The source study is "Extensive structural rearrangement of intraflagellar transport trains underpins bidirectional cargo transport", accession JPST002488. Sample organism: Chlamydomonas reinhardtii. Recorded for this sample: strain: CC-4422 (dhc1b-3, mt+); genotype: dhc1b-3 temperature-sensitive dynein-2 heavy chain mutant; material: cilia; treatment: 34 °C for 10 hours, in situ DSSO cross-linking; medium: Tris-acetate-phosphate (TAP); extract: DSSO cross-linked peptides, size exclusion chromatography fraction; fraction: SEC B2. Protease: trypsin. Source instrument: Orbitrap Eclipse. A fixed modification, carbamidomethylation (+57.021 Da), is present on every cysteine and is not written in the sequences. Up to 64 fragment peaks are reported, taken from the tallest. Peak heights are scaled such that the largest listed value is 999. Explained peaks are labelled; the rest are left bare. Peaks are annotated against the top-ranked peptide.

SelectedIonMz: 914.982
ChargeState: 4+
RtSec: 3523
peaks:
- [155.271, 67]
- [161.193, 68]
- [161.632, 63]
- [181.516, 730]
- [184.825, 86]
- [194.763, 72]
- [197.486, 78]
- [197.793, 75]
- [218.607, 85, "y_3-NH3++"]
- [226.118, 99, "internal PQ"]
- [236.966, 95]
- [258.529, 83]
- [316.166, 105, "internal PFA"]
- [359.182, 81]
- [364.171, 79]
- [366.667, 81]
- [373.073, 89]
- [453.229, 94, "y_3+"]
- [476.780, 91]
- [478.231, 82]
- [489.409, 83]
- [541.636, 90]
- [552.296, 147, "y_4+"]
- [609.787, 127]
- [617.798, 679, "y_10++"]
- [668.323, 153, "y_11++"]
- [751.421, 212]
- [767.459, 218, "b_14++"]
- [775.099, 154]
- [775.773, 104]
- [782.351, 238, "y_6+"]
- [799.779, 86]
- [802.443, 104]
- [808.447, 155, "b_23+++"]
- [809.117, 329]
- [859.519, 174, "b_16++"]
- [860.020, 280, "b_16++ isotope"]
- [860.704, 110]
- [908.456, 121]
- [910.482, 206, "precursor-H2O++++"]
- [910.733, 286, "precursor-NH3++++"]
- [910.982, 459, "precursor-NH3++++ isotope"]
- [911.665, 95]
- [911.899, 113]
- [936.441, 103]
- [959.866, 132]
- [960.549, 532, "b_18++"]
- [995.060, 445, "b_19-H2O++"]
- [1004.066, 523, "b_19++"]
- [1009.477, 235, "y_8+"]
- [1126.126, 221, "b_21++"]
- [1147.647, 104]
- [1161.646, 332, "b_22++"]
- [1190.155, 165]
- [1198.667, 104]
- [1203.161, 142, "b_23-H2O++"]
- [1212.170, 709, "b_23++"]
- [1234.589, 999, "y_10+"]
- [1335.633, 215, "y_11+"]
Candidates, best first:
* LRELAATIPADRLILASDSPFATPQNIDDVFMR (0.90)
Modified residues: none | Elemental formula: C162H262N44O50S | Share of listed intensity explained: 64% | Protein: TatD related DNase (CHLRE_10g429601v5, A0A2K3D9S7) | Position in protein: 260-292 | Order not shown by the fragments: L1-I14, L15-A16, S17-D18, P20-F21, P24-Q25, N26-I27, F31-R33